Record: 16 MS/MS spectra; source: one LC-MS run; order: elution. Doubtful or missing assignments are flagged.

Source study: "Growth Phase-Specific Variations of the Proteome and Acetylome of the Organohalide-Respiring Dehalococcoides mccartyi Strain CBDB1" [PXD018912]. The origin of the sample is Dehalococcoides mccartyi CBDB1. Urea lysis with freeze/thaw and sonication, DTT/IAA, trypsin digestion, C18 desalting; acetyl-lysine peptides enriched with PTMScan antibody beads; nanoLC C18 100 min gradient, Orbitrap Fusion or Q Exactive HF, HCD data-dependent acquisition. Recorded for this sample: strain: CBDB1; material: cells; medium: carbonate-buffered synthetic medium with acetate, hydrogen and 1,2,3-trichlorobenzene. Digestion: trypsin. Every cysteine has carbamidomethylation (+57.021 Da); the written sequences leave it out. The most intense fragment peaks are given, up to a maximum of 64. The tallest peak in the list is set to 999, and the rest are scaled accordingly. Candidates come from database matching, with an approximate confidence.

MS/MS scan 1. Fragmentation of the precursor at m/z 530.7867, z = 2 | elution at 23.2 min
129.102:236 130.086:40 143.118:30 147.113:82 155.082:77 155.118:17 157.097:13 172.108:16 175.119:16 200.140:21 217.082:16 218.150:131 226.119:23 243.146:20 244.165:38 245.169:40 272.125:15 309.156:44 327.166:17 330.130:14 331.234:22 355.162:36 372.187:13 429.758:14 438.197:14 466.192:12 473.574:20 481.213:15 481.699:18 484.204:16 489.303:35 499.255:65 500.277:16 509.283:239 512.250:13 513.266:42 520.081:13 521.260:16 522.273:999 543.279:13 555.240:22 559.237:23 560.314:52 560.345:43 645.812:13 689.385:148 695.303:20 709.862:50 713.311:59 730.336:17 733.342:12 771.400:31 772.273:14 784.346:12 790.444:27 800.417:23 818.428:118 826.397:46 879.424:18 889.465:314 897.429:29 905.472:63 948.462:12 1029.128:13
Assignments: y1 +K (147.113), y2 +A (218.150), y3 +I (331.234), y5 +SA (489.303), y6 +A (560.345), y7 +E (689.385), y8 +E (818.428), y9 +A (889.465), b1 +[+43.0058]-K (172.108), b2 +A (243.146), b3 +E (372.187), b7 (730.336), y1-H2O (129.102), y1-NH3 (130.086), y2-H2O (200.140), y8-H2O (800.417), b2-NH3 (226.119), b3-NH3 (355.162), b4-NH3 (484.204), b5-NH3 (555.240), b7-NH3 (713.311), b8-NH3 (826.397), b9-NH3 (897.429), prec-NH3²⁺ (522.273), int(AEE) (330.130)
Interpretation: [+43.0058]-KAEEASAIAK
Est. probability: 90%
Alternatives: n/a
PTMs: carbamylation on the N-terminus; Precursor mass error: +2.6 ppm; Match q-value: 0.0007; Measured neutral mass: 1059.559 Da

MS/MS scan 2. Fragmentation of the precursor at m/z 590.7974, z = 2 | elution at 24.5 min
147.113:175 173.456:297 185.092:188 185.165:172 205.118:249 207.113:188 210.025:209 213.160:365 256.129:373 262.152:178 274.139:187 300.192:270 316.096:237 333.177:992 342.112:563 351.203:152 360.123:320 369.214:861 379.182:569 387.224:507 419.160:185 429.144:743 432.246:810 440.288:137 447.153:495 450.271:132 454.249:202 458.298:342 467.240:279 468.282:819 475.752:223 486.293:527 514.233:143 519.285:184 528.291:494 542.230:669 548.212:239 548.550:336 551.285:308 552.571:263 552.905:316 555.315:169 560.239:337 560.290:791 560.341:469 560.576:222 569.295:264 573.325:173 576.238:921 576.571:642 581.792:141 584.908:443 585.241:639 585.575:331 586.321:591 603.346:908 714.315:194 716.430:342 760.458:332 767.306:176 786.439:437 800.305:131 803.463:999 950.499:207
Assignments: y1 +K (147.113), y3 +GE (333.177), y4 +V (432.246), y5 +K[+43.0058] (603.346), y6 +I (716.430), y7 +S (803.463), y8 +M[+15.9949] (950.499), y8²⁺ (475.752), y5-NH3 (586.321), y7-NH3 (786.439), y8-NH3²⁺ (467.240), b3-H2O (360.123), b4-H2O (447.153), b5-H2O (560.239), prec-H2O²⁺ (581.792)
Interpretation: ETM[+15.9949]SIK[+43.0058]VGEK
Est. probability: 90%
Alternatives: n/a
PTMs: oxidation on M3 and carbamylation on K6; Precursor mass error: -0.2 ppm; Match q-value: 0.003; Measured neutral mass: 1179.580 Da

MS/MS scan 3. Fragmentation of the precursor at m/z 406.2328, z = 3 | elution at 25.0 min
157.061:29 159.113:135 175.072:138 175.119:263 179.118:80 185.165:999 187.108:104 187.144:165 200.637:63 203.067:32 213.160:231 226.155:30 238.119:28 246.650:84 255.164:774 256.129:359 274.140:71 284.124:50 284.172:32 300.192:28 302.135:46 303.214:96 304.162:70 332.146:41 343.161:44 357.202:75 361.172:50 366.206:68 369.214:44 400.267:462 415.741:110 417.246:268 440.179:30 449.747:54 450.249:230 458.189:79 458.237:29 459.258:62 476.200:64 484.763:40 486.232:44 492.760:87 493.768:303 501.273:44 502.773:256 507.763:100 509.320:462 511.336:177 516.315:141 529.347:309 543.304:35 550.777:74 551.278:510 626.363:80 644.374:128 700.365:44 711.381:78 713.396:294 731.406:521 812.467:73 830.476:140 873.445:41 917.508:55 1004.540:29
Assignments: y1 +R (175.119), y2 +E (304.162), y3 +I (417.246), y4 +V (516.315), y7 +NNE (873.445), y8²⁺ +K (501.273), b6 (700.365), y8-NH3²⁺ (492.760), a2 (187.144)
Interpretation: TIKNNEVIER as its M+1 isotope
Est. probability: 75%
Alternatives: n/a
Measured neutral mass: 1215.677 Da (M+1 peak)

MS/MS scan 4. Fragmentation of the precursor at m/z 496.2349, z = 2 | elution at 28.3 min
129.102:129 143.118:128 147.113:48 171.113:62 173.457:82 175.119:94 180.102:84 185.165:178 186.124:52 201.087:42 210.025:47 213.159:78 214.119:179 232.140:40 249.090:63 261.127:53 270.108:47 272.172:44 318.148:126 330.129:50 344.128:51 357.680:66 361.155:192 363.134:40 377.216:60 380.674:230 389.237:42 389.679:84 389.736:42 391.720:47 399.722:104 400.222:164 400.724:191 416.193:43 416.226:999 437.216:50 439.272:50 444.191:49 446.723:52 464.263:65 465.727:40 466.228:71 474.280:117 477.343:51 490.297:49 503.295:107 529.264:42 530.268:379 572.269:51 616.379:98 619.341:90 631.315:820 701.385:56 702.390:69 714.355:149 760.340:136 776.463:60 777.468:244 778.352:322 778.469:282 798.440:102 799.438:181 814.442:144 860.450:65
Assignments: y1 +R (175.119), y2 +G (232.140), y4 +PS (416.226), y5 +N (530.268), y6 +T (631.315), y7 +M[+15.9949] (778.352), y7²⁺ (389.679), b2 +[+43.0058]-GL (214.119), b3 +M[+15.9949] (361.155), y7-CH4SO (714.355), y7-CH4SO²⁺ (357.680), y7-H2O²⁺ (380.674), y8-H2O²⁺ (437.216), b4-H2O (444.191), a2 (186.124), int(M[+15.9949]T) (249.090), int(LM[+15.9949]) (261.127), int(M[+15.9949]TN) (363.134)
Interpretation: [+43.0058]-GLM[+15.9949]TNPSGR
Est. probability: 85%
Alternatives: n/a
PTMs: carbamylation on the N-terminus and oxidation on M3; Precursor mass error: -0.0 ppm; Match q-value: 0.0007; Measured neutral mass: 990.455 Da

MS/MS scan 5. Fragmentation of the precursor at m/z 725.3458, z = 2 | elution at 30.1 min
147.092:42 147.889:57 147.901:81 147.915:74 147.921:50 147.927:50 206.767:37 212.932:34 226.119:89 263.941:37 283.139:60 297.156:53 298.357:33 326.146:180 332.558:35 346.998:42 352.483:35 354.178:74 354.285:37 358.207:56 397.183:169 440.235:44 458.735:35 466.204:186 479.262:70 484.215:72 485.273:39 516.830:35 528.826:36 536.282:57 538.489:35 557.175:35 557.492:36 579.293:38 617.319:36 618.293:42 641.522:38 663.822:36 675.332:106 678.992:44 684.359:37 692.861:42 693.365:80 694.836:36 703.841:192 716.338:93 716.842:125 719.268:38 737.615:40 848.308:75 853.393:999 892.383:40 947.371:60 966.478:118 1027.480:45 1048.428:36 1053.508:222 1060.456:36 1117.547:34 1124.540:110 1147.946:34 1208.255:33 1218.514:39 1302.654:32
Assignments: y3 +HQR (440.235), y7 (853.393), y8 +I (966.478), y9 +S (1053.508), y10 +A (1124.540), y12²⁺ +PQ (675.332), b3 +[+43.0058]-GPQ (326.146), b4 +A (397.183), b5 +S (484.215), y11-NH3²⁺ (618.293), b5-H2O (466.204), b6-H2O (579.293), prec-H2O²⁺ (716.338), int(PQ) (226.119), int(PQA) (297.156), prec-H2O²⁺ iso1 (716.842)
Interpretation: [+43.0058]-GPQASIPNSDHQR
Est. probability: 90%
Alternatives: n/a
PTMs: carbamylation on the N-terminus; Precursor mass error: +1.0 ppm; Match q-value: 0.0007; Measured neutral mass: 1448.677 Da

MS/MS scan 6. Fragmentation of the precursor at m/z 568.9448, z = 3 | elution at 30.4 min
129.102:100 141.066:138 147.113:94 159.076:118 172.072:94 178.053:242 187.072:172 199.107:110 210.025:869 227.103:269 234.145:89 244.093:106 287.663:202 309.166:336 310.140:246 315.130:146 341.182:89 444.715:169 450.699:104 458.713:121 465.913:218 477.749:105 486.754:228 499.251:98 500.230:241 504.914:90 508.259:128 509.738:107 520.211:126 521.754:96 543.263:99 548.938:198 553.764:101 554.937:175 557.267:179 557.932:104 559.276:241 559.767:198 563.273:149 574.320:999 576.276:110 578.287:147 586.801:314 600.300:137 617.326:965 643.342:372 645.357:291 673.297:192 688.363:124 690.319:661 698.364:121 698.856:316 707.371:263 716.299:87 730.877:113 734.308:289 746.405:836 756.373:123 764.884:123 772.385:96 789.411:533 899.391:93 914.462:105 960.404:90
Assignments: y1 +K (147.113), y2 +S (234.145), y5 +PDK[+43.0058] (617.326), y5²⁺ (309.166), y6 +A (688.363), y7 +T (789.411), y9²⁺ +PE (508.259), b2 +NG (172.072), b5 +EKF (576.276), b6 +N (690.319), b8²⁺ +PE (458.713), y1-H2O (129.102), y5-NH3 (600.300), y7-NH3 (772.385), y9-H2O²⁺ (499.251), b6-NH3 (673.297), b8-NH3 (899.391), b9-H2O²⁺ (500.230), prec-NH3³⁺ (563.273)
Interpretation: NGEKFNPETAPDK[+43.0058]SK
Est. probability: 90%
Alternatives: n/a
PTMs: carbamylation on K13; Precursor mass error: +0.6 ppm; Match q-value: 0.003; Measured neutral mass: 1703.813 Da

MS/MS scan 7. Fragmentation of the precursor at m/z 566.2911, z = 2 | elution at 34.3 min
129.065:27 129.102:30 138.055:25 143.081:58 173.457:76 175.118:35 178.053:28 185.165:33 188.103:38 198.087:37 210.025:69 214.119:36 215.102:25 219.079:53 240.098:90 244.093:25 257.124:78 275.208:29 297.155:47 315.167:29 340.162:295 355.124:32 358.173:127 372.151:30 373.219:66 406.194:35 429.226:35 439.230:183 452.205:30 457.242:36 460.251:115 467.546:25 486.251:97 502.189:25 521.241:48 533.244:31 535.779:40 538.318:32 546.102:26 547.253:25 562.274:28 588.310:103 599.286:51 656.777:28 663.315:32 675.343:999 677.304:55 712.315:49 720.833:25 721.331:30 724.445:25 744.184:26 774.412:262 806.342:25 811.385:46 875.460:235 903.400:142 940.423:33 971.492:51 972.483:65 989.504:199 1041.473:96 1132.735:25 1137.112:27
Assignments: y1 +R (175.118), y3 +PT (373.219), y4 +S (460.251), y5 +Q (588.310), y6 +S (675.343), y7 +V (774.412), y8 +T (875.460), y9 +N (989.504), b1 +[+43.0058]-V (143.081), b2 +N (257.124), b3 +T (358.173), b4 +V (457.242), y8-H2O²⁺ (429.226), y9-H2O (971.492), y9-NH3 (972.483), y9-H2O²⁺ (486.251), b2-NH3 (240.098), b3-H2O (340.162), b4-H2O (439.230), int(NTV-H2O) (297.155), int(NTV) (315.167)
Interpretation: [+43.0058]-VNTVSQSPTR
Est. probability: 80%
Alternatives: n/a
Measured neutral mass: 1130.568 Da

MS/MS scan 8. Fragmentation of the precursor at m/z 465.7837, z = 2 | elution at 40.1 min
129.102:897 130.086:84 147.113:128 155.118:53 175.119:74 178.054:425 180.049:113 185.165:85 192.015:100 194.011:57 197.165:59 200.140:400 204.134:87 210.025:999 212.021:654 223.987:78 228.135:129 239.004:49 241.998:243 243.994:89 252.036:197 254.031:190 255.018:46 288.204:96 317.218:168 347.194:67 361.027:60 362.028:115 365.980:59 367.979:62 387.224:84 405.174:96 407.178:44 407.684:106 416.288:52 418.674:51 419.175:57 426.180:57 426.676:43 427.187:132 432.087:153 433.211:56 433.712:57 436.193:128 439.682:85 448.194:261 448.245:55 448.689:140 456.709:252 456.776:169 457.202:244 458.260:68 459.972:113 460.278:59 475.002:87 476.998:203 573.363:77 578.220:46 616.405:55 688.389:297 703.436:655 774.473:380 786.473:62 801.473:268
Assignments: y1 +K (147.113), y3 +AE (347.194), y4 +L (460.278), y5 +L (573.363), y6 +D (688.389), y7 +I (801.473), y1-H2O (129.102), y1-NH3 (130.086), prec-NH3²⁺ (456.776)
Interpretation: KIDLLAEK as its M+1 isotope
Est. probability: 90%
Alternatives: n/a
PTMs: none; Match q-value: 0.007; Measured neutral mass: 929.553 Da (M+1 peak)

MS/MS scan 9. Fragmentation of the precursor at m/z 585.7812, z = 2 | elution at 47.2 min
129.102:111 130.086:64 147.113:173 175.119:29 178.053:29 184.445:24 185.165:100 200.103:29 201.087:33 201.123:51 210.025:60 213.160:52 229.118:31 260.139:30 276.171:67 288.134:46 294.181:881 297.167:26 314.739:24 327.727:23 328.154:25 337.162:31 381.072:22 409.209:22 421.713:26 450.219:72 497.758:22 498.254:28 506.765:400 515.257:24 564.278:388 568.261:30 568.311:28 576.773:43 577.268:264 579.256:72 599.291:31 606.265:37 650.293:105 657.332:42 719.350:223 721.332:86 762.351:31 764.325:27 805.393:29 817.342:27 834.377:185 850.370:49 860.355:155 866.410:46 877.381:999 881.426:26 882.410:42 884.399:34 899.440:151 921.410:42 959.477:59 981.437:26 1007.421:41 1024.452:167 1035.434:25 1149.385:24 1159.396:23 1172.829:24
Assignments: y1 +K (147.113), y2 +F (294.181), y3 +D (409.209), y6²⁺ +NRY (421.713), y7 +G (899.440), y7²⁺ (450.219), y8²⁺ +L (506.765), b5 (599.291), b6 +Y (762.351), b7 +D (877.381), b8 +F (1024.452), y1-H2O (129.102), y1-NH3 (130.086), y2-H2O (276.171), y7-H2O (881.426), y7-NH3 (882.410), y8-H2O²⁺ (497.758), y8-NH3²⁺ (498.254), b7-NH3 (860.355), b8-NH3 (1007.421), prec-H2O²⁺ (576.773), prec-NH3²⁺ (577.268)
Interpretation: [+43.0058]-DLGNRYDFK
Est. probability: 90%
Alternatives: n/a
PTMs: carbamylation on the N-terminus; Precursor mass error: +1.1 ppm; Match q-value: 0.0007; Measured neutral mass: 1169.548 Da

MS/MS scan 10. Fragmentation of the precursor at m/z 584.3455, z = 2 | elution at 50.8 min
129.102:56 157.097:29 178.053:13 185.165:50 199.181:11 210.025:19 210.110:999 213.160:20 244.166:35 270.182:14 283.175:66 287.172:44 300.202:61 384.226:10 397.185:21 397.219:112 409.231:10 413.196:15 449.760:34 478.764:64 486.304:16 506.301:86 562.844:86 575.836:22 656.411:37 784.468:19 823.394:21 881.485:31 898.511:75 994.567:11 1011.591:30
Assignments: y2 +PK (244.166), y4 +NK (486.304), y6 +GL (656.411), y7 +Q (784.468), y8 +N (898.511), y8²⁺ (449.760), y9 +L (1011.591), y9²⁺ (506.301), b1 +[+43.0058]-I (157.097), b2 +L (270.182), b3 +N (384.226), y8-NH3 (881.485), y9-NH3 (994.567), a1 (129.102), prec-NH3²⁺ (575.836)
Interpretation: [+43.0058]-ILNQGLNKPK
Est. probability: 85%
Alternatives: n/a
PTMs: carbamylation on the N-terminus; Precursor mass error: -0.6 ppm; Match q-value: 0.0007; Measured neutral mass: 1166.676 Da

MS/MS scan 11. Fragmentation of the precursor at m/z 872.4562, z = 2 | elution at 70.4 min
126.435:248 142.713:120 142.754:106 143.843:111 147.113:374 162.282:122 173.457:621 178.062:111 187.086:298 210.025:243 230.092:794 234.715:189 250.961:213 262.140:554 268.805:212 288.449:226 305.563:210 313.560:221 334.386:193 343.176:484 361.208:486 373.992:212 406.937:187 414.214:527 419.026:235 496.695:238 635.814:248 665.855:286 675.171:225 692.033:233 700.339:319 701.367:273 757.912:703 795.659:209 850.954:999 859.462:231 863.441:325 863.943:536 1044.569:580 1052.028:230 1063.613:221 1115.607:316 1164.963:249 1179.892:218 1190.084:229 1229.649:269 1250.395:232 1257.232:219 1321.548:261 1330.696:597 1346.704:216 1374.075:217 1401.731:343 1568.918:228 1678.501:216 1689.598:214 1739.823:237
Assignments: y1 +K (147.113), y2 +D (262.140), y3 +V (361.208), y10 (1044.569), y11 +A (1115.607), y12 +N (1229.649), y13 +T (1330.696), y13²⁺ (665.855), y14 +A (1401.731), y14²⁺ (701.367), y15²⁺ +I (757.912), b1 +[+43.0058]-W (230.092), b2 +I (343.176), b3 +A (414.214), b6 +TNA (700.339), b12²⁺ (635.814), prec-NH3²⁺ (863.943)
Interpretation: [+43.0058]-WIATNAGKDGNVIVDK
Est. probability: 90%
Alternatives: n/a
PTMs: carbamylation on the N-terminus; Precursor mass error: +1.5 ppm; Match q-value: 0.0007; Measured neutral mass: 1742.898 Da

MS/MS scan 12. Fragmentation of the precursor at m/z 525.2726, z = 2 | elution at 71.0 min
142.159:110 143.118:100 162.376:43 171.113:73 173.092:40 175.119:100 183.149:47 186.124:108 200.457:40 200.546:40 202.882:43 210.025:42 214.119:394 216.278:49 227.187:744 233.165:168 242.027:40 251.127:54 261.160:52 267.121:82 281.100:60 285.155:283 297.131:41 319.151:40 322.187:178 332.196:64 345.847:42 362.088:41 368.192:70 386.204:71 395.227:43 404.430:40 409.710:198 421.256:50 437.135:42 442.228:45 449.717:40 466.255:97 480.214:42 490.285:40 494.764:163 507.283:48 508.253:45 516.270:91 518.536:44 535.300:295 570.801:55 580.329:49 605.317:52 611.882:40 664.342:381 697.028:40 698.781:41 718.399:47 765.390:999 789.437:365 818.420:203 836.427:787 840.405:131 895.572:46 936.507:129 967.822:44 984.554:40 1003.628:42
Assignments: y1 +R (175.119), y2 +F (322.187), y3 +V (421.256), y4 +N (535.300), y5 +E (664.342), y6 +T (765.390), y7 +A (836.427), b2 +[+43.0058]-GL (214.119), b3 +A (285.155), b4 +T (386.204), y7-H2O (818.420), y7-H2O²⁺ (409.710), y8-H2O²⁺ (466.255), b4-H2O (368.192), a2 (186.124), prec-H2O²⁺ (516.270), int(AT) (173.092)
Interpretation: [+43.0058]-GLATENVFR
Est. probability: 85%
Alternatives: n/a
PTMs: carbamylation on the N-terminus; Precursor mass error: +0.5 ppm; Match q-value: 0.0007; Measured neutral mass: 1048.531 Da

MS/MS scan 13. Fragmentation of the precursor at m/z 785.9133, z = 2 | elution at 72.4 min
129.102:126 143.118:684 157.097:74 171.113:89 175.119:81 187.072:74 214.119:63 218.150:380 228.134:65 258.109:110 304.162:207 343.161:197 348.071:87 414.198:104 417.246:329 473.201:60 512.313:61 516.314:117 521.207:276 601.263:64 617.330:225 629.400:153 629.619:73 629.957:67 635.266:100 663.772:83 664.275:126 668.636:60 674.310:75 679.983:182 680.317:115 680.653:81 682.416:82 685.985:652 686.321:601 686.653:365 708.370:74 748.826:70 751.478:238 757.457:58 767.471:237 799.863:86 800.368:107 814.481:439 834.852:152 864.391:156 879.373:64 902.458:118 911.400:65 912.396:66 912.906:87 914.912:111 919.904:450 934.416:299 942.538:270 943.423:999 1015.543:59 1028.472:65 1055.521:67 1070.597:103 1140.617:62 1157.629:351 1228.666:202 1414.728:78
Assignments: y1 +R (175.119), y2 +E (304.162), y3 +I (417.246), y4 +V (516.314), y5 +L (629.400), y6 +Q (757.457), y7 +G (814.481), y8 +Q (942.538), y9 +Q (1070.597), y10 +S (1157.629), y11 +A (1228.666), y13 +GE (1414.728), b1 +[+43.0058]-I (157.097), b2 +G (214.119), b3 +E (343.161), b4 +A (414.198), b10 (1055.521), a1 (129.102), int(GEA) (258.109)
Interpretation: [+43.0058]-IGEASQQGQLVIER
Est. probability: 85%
Alternatives: n/a
PTMs: carbamylation on the N-terminus; Precursor mass error: +0.6 ppm; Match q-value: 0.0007; Measured neutral mass: 1569.812 Da

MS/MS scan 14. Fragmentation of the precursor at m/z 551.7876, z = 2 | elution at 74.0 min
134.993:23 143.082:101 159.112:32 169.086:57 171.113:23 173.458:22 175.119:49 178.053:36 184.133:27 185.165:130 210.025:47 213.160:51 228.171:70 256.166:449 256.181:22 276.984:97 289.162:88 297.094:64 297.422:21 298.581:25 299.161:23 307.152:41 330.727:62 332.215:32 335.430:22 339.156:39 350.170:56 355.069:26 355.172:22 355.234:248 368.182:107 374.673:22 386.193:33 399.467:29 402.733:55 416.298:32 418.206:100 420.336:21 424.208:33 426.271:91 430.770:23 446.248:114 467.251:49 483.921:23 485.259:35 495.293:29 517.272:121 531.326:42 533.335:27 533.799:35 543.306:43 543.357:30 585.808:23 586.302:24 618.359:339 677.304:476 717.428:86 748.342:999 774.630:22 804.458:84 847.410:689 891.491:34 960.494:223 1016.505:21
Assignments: y1 +R (175.119), y3 +GG (289.162), y4 +E (418.206), y5 +V (517.272), y6 +C (677.304), y6²⁺ (339.156), y7 +A (748.342), y7²⁺ (374.673), y8 +V (847.410), y8²⁺ (424.208), y9 +I (960.494), b1 +[+43.0058]-V (143.082), b2 +I (256.166), b3 +V (355.234), b4 +A (426.271), b5 +C (586.302), a2 (228.171), int(VA) (171.113), int(IV-CO) (185.165), int(IV) (213.160)
Interpretation: [+43.0058]-VIVACVEGGR
Est. probability: 85%
Alternatives: n/a
PTMs: carbamylation on the N-terminus; Precursor mass error: +0.5 ppm; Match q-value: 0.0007; Measured neutral mass: 1101.561 Da

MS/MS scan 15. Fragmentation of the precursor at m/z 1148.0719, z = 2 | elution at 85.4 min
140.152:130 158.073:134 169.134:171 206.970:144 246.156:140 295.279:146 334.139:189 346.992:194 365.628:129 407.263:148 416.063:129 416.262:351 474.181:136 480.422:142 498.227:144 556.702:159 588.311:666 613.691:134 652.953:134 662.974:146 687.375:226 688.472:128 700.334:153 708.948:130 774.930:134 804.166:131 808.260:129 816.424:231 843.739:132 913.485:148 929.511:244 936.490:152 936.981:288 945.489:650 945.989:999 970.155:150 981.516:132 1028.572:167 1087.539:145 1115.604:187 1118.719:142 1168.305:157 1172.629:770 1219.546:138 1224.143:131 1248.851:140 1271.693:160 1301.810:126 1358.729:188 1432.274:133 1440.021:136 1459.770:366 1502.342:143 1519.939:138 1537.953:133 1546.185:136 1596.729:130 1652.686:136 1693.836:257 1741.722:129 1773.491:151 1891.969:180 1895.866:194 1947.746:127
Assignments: y2 +AR (246.156), y4 +GI (416.262), y6 +GD (588.311), y7 +V (687.375), y8 +E (816.424), y9 +I (929.511), y10 +V (1028.572), y11 +S (1115.604), y12 +G (1172.629), y13 +V (1271.693), y14 +S (1358.729), y15 +T (1459.770), y17 +SM[+15.9949] (1693.836), y19²⁺ +PV (945.489), b3 +EFG (334.139), y19-CH4SO²⁺ (913.485), y19-H2O²⁺ (936.490), y19-NH3²⁺ (936.981), y19²⁺ iso1 (945.989)
Interpretation: EFGAPVSM[+15.9949]TSVGSVIEVGDGIAR as its M+1 isotope
Est. probability: 99%
Alternatives: n/a
PTMs: oxidation on M8; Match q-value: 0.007; Measured neutral mass: 2294.129 Da (M+1 peak)

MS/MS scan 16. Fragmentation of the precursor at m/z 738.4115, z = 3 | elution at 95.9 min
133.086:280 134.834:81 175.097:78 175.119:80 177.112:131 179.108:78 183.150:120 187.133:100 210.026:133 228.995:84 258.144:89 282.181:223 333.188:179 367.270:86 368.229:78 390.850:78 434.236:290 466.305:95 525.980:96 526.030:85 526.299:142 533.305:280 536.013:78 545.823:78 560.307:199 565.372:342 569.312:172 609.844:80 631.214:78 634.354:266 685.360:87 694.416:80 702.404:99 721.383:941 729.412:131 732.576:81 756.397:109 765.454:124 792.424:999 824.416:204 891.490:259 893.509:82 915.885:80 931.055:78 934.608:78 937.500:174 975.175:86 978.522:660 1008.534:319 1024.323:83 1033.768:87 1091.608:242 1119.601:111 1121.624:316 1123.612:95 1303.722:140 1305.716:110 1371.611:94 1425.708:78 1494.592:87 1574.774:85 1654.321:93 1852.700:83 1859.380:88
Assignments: y1 +R (175.119), y3 +SA (333.188), y4 +T (434.236), y5 +V (533.305), y6 +T (634.354), y7 +S (721.383), y8 +A (792.424), y9 +V (891.490), y10 +S (978.522), y11 +I (1091.608), b3 +LAP (282.181), b5 +IA (466.305), b6 +V (565.372), b7 +E (694.416), b8 +A (765.454), b10 +GA (893.509), b11 +D (1008.534), b12 +I (1121.624), b14-H2O (1303.722), int(SVA) (258.144)
Interpretation: LAPIAVEAGADIISVASTVTSAR as its M+1 isotope
Est. probability: 99%
Alternatives: n/a
PTMs: none; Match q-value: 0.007; Measured neutral mass: 2212.213 Da (M+1 peak)